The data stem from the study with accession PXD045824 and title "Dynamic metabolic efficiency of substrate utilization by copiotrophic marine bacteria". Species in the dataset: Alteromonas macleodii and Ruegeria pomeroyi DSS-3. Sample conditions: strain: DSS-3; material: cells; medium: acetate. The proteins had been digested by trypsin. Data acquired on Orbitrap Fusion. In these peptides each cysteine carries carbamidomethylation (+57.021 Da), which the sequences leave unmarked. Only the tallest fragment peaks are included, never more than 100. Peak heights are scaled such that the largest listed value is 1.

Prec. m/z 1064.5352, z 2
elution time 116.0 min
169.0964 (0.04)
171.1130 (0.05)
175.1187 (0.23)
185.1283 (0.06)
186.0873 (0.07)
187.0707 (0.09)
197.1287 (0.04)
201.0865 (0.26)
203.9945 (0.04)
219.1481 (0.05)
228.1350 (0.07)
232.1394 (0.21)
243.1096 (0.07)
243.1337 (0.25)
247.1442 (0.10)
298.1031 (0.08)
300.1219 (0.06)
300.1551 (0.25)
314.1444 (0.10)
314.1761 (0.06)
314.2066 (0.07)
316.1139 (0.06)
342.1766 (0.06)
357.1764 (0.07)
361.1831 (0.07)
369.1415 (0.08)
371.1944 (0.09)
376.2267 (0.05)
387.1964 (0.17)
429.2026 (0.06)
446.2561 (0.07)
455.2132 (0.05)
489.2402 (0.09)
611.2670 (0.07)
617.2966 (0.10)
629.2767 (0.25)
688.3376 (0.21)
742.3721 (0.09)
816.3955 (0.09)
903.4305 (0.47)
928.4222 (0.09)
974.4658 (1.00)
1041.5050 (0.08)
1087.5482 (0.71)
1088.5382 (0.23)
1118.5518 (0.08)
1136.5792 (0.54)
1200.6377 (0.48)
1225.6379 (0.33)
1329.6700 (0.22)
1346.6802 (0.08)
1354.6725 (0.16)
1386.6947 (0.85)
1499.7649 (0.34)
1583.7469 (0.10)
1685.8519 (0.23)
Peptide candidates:
#1 AELEGELGELIASQAQQEGR (0.90)
Molecular formula: C88H146N26O35
Calculated mass: 2127.0444 Da
Error: +5.4 ppm
Explained intensity: 80%
Bond coverage: 17 of 19
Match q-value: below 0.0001
Protein: Membrane fusion protein (MFP) family protein (SPO3729, Q5LM35)
Residues: 216-235
Measured neutral mass: 2127.056 Da
Interpreted peaks: 175.12 is y1; 232.14 is y2; 361.18 is y3; 489.24 is y4; 617.30 is y5; 688.34 is y6; 816.40 is y7; 903.43 is y8; 974.47 is y9; 1087.55 is y10; 1200.64 is y11; 1329.67 is y12; 1386.69 is y13; 1499.76 is y14; 1685.85 is y16; 201.09 is b2; 314.18 is b3; 629.28 is b6; 742.37 is b7; 928.42 is b9; 1041.51 is b10; 1225.64 is b12; 611.27 is b6-H2O; 1136.58 is b11-H2O; 171.11 is int. LG; 185.13 is int. IA; 187.07 is int. EG; 243.13 is int. EL; 298.10 is int. EGE-H2O; 300.16 is int. LEG; 316.11 is int. EGE; 357.18 is int. GELG